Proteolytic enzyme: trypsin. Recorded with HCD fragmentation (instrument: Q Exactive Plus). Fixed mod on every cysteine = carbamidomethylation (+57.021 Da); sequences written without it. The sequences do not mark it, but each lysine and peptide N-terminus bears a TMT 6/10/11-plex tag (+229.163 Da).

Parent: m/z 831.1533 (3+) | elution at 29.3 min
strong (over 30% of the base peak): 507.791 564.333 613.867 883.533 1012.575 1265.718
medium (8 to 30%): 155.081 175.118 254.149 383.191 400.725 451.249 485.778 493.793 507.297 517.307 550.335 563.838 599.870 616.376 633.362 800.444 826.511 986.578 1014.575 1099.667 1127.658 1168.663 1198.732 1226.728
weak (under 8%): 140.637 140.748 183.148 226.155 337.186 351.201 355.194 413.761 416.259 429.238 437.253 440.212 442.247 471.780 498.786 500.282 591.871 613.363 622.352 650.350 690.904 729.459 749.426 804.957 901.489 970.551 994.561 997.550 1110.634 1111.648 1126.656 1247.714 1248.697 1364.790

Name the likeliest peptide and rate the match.
- LREGDTIIVPGVEGPIVTQIR (confident)

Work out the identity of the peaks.
175.12: y1, 416.26: y3, 517.31: y4, 616.38: y5, 729.46: y6, 826.51: y7, 413.76: y7^2, 883.53: y8, 1012.58: y9, 1111.65: y10, 1168.66: y11, 1265.72: y12, 633.36: y12^2, 1364.79: y13, 800.44: b5, 400.73: b5^2, 901.49: b6, 451.25: b6^2, 1014.58: b7, 507.79: b7^2, 1127.66: b8, 564.33: b8^2, 1226.73: b9, 613.87: b9^2, 690.90: b11^2, 804.96: b13^2, 500.28: y4-NH3, 994.56: y9-H2O, 1247.71: y12-H2O, 1248.70: y12-NH3, 442.25: b6-H2O^2, 997.55: b7-NH3, 498.79: b7-H2O^2, 1110.63: b8-NH3, 986.58: a7, 1099.67: a8, 1198.73: a9, 155.08: PG internal, 254.15: VPG internal, 383.19: PGVE internal, 440.21: PGVEG internal

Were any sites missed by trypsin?
n = 1; after R2.

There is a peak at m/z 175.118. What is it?
m/z 175.118 represents y1, namely the last residue (R), charge 1+.

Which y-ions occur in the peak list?
y1, y3, y4, y5, y6, y7, y8, y9, y10, y11, y12 and y13.

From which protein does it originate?
Eukaryotic translation initiation factor 5B (EIF5B, A0A8V0YTY9), residues 899 to 919.